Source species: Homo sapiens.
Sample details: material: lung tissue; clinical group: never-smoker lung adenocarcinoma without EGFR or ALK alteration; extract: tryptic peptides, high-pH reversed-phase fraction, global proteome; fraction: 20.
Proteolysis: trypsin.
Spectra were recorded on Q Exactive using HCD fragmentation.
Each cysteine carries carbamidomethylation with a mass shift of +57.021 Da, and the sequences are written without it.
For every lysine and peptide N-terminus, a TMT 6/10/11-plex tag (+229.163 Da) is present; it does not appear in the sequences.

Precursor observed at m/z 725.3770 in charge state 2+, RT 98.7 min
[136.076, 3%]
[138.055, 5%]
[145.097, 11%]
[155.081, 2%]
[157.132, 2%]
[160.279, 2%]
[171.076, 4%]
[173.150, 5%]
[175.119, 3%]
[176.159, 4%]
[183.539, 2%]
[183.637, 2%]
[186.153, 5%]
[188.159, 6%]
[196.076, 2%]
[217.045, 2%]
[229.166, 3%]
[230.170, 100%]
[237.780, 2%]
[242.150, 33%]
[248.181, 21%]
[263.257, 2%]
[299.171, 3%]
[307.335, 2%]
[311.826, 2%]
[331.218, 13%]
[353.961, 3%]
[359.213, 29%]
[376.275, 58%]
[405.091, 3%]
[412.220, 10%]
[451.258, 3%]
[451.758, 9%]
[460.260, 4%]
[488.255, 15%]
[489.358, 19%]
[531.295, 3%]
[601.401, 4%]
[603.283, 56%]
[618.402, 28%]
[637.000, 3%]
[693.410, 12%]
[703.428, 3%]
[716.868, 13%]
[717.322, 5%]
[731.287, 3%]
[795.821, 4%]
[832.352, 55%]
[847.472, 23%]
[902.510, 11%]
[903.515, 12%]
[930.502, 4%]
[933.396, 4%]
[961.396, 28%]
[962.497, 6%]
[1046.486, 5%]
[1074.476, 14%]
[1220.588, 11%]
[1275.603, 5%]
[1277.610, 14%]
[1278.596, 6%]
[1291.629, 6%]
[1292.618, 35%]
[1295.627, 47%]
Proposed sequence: EEDNDEIK
Posterior probability: 0.99
Other candidates: n/a
Error: -0.4 ppm
Matched intensity: 58%
Backbone bonds with an ion: 7 of 7
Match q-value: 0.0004
Neutral mass: 1448.739 Da
Assigned peaks:
- cleaved tag, 230.170
- a1, 331.218
- b1, 359.213
- y1, 376.275
- a2, 460.260
- b2, 488.255
- y2, 489.358
- b3, 603.283
- y3, 618.402
- p-NH3++, 716.868
- b4, 717.322
- b5, 832.352
- y5, 847.472
- a6, 933.396
- b6, 961.396
- y6, 962.497
- a7, 1046.486
- b7, 1074.476